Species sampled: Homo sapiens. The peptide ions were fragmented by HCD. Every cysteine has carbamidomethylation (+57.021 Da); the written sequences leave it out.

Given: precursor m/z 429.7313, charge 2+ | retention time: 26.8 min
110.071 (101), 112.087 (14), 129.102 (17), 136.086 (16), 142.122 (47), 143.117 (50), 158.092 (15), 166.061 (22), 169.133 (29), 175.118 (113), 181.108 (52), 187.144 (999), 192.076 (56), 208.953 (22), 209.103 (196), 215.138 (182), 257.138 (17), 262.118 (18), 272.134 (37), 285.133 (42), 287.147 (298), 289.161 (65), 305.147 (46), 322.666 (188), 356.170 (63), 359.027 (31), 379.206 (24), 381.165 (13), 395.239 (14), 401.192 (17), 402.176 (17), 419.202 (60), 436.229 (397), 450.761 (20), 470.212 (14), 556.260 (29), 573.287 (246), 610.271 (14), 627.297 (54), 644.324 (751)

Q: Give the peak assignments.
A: 175.118 y1 +R, 289.161 y2 +N, 436.229 y3 +F, 573.287 y4 +H, 287.147 y4++, 644.324 y5 +A, 322.666 y5++, 379.206 y6++ +I, 215.138 b2 +TI, 158.092 y1-NH3, 272.134 y2-NH3, 419.202 y3-NH3, 556.260 y4-NH3, 627.297 y5-NH3, 187.144 a2, 181.108 internal AH-CO, 209.103 internal AH, 257.138 internal HF-CO, 262.118 internal FN, 285.133 internal HF, 356.170 internal AHF, 470.212 internal AHFN, 110.071 imm H, 112.087 imm R-NH3

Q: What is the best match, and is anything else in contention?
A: TIAHFNR, 0.99

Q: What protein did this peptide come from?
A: Ral-GDS-related protein (RGL4, Q8IZJ4), residues 266 to 272.

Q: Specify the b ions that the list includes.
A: b2.